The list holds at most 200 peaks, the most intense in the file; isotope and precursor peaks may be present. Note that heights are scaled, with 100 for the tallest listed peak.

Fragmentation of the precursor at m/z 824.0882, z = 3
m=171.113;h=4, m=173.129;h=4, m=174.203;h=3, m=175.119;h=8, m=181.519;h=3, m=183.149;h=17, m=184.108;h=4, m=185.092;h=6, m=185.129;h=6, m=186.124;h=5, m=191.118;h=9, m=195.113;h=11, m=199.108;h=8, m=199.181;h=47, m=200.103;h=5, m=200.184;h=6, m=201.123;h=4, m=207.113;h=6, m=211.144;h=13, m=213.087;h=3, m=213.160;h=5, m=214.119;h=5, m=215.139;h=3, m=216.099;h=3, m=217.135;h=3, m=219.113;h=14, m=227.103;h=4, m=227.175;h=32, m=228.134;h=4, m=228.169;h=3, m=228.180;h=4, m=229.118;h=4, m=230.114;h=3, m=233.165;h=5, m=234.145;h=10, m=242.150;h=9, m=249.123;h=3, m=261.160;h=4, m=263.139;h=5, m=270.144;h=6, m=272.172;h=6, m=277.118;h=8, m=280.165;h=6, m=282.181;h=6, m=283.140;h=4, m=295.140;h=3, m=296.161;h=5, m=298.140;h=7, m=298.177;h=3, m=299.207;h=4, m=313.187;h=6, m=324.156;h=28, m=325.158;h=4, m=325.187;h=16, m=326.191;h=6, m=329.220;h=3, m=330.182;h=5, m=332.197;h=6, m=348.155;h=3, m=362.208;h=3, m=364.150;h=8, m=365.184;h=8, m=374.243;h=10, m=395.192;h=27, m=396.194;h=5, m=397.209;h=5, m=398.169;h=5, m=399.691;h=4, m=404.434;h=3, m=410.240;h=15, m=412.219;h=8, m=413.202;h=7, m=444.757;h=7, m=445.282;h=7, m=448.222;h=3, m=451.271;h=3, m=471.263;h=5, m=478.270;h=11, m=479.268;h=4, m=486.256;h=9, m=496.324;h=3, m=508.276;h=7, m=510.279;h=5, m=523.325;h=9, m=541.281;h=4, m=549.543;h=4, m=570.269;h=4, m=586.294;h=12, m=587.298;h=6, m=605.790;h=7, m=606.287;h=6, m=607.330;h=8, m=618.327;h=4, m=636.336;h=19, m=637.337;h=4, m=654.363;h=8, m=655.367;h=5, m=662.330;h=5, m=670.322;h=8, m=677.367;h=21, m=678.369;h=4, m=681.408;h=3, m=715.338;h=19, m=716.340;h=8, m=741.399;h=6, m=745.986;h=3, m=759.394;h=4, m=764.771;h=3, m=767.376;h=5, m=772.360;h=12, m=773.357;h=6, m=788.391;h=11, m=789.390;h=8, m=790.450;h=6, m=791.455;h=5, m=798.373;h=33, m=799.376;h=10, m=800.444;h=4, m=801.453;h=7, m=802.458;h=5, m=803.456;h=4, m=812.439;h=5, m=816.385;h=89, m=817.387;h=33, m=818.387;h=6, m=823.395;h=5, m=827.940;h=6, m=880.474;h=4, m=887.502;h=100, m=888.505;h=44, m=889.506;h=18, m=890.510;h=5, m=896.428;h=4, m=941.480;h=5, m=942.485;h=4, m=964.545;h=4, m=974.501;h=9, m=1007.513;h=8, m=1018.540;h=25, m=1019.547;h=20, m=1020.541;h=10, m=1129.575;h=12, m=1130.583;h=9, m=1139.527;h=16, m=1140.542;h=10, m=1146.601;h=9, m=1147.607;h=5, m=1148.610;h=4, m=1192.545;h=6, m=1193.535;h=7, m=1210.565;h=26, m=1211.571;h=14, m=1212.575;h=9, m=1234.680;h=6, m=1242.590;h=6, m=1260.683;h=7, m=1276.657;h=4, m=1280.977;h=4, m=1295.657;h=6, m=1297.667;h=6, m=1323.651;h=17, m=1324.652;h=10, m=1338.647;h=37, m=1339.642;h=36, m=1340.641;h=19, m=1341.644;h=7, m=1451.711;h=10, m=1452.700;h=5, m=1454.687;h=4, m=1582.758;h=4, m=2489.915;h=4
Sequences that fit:
1. IIFAFESPLNPGNEEMGQHLVK [0.90]
Calculated monoisotopic mass: 2469.2362 Da; Explained intensity: 14%; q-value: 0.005; From protein: 4-hydroxyphenylpyruvate dioxygenase (hpda, A0A8C4GVK9); Protein's organism: Dicentrarchus labrax; Order not fixed by the main ion series: F5-N10, P11-E14, G17-Q18, H19-K22
Ions assigned: a2 199.181 | a2+i 200.184 | b2 227.175 | y2-H2O 228.169 | b2+i 228.180 | b3 374.243 | b4 445.282 | y4 496.324 | y6 681.408 | y7 812.439 | y8 941.480 | y8+i 942.485 | y12 1338.647 | y12+i 1339.642 | y12+2i 1340.641 | y12+3i 1341.644

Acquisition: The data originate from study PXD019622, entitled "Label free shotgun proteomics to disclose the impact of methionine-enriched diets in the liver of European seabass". Sample: Dicentrarchus labrax. Conditions of this sample: material: liver; time: 85 days of feeding. Protease used: trypsin. Acquisition instrument: Q Exactive.